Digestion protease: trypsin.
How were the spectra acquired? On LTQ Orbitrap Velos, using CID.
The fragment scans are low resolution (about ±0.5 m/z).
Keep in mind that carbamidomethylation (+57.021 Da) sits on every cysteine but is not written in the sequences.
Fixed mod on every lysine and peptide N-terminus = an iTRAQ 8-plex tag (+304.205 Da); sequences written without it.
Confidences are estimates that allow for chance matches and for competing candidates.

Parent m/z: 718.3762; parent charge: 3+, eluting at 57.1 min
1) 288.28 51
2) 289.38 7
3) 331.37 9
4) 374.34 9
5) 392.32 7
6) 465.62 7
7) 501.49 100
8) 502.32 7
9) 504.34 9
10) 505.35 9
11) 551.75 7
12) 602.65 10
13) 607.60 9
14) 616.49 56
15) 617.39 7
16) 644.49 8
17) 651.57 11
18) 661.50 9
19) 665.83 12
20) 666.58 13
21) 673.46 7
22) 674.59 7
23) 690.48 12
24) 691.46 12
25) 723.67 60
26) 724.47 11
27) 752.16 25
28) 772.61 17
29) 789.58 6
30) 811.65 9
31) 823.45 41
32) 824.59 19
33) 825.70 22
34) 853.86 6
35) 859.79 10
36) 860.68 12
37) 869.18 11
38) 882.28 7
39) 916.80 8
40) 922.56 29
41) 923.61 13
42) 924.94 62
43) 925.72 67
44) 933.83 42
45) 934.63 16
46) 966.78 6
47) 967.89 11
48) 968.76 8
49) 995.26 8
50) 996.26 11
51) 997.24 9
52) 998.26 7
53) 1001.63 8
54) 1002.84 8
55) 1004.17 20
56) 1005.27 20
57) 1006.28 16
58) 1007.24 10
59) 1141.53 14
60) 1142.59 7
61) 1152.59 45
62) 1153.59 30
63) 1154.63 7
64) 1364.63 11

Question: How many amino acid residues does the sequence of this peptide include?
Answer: Peptide length = 16 residues.

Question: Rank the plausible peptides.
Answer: SIRQPDTEVDGFSELR
Confidence in the match: firm, 99%

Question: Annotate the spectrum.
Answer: y(2)+ 288.28, b(3)++ 331.37, b(1)+ 392.32, b(6)++ 501.49, y(4)+ 504.34, b(7)++ 551.75, b(8)-H2O++ 607.60, b(8)++ 616.49, b(3)-NH3+ 644.49, y(5)+ 651.57, b(3)+ 661.50, b(9)++ 665.83, y(6)-H2O+ 690.48, b(10)++ 723.67, b(11)++ 752.16, b(4)-NH3+ 772.61, b(4)+ 789.58, y(7)+ 823.45, y(7)+ isotope 824.59, b(12)++ 825.70, b(13)++ 869.18, y(8)+ 922.56, y(8)+ isotope 923.61, b(14)-H2O++ or b(14)-NH3++ 924.94, b(14)++ 933.83, b(6)+ 1001.63, y(10)+ 1152.59, y(10)+ isotope 1153.59, y(12)+ 1364.63

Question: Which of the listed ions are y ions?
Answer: y2, y4, y5, y7, y8, y10 and y12.

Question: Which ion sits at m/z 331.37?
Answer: The annotation at m/z 331.37 is b(3)++, which stands for the first 3 residues (SIR), charge 2+.

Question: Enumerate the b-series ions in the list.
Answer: b1, b3, b4, b6, b7, b8, b9, b10, b11, b12, b13 and b14.